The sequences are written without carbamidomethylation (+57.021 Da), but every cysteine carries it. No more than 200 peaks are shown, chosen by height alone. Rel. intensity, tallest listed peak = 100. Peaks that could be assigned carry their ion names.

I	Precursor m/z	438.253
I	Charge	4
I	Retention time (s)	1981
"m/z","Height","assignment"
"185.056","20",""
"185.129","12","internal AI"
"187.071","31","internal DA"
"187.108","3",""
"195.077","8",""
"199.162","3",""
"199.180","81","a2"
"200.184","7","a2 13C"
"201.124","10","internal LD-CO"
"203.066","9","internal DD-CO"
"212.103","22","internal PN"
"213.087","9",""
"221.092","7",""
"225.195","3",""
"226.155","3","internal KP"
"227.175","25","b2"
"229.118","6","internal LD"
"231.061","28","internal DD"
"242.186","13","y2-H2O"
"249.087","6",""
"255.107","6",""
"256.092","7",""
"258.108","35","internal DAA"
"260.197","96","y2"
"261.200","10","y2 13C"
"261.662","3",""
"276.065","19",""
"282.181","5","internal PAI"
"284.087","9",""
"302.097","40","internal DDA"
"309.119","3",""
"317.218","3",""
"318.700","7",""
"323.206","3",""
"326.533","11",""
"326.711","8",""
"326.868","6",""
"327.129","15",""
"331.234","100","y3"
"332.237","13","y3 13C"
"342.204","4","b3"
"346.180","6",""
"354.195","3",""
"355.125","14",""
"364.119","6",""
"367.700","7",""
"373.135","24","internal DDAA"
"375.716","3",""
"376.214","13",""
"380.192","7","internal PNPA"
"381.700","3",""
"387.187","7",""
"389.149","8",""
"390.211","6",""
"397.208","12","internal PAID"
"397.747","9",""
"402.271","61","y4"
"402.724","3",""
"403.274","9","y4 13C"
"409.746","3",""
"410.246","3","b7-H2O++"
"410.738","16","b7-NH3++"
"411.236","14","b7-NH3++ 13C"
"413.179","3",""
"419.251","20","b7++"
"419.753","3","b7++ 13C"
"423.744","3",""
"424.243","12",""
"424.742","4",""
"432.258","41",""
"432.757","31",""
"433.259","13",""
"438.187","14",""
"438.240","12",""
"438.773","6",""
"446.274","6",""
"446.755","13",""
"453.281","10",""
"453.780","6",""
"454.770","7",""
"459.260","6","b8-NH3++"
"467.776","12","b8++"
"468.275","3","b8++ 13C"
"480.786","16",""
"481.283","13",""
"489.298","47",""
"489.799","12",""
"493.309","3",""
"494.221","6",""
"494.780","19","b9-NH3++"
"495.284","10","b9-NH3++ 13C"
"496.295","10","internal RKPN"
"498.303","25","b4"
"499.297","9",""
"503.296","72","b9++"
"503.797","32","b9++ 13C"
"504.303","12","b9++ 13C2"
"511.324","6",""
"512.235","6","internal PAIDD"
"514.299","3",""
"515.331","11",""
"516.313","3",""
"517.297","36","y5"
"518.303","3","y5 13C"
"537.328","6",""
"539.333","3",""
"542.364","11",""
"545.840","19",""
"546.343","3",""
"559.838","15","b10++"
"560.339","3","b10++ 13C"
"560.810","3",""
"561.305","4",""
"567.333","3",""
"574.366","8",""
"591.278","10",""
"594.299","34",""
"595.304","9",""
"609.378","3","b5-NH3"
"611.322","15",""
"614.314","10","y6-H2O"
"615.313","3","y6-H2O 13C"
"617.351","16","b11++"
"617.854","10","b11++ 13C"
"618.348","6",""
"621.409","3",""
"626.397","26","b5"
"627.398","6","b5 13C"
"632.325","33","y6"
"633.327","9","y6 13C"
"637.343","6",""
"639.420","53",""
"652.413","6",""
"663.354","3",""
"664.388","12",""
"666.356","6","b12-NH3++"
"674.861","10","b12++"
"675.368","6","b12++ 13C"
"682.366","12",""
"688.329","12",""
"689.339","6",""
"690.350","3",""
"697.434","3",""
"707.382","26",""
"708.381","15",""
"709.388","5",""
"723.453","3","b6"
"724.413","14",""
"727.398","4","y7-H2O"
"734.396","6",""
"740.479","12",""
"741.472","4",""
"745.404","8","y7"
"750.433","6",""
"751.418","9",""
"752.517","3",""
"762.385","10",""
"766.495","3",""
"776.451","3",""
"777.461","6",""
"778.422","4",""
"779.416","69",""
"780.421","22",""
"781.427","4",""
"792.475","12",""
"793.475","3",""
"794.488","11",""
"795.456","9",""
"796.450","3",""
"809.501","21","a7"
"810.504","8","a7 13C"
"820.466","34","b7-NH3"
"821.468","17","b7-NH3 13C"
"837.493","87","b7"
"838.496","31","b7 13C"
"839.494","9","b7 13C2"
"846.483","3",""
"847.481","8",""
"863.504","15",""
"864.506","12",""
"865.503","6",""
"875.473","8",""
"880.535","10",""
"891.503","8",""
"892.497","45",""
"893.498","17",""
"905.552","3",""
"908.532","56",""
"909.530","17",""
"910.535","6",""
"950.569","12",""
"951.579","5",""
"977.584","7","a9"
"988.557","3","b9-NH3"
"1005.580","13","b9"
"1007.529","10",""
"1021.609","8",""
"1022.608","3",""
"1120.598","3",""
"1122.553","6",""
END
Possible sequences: {"LLDRKPNPAIDDAALK": "near certain"}
Modified residues: none | Bond coverage: 13 of 15 | Protein: Uncharacterized protein (LMXM_14_1430, E9APZ1) | Location: 1040-1055 | Order not fixed by the main ion series: L15-K16

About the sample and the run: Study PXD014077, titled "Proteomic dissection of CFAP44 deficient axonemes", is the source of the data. This sample is of Leishmania mexicana MHOM/GT/2001/U1103 origin. The study asks how loss of the axonemal protein CFAP44 changes the protein composition of the Leishmania mexicana flagellar axoneme. Flagellar skeletons were purified from CFAP44 knockout promastigotes and the parental Cas9 T7 line and compared by label-free quantitative proteomics. Sample details: strain: MHOM/GT/2001/U1103 Cas9 T7; material: flagellar skeletons (axonemes) of promastigotes; genotype: parental (Cas9 T7); extract: detergent- and salt-insoluble flagellar skeleton fraction. The sample was digested using trypsin. How were the spectra acquired? On Q Exactive, using HCD.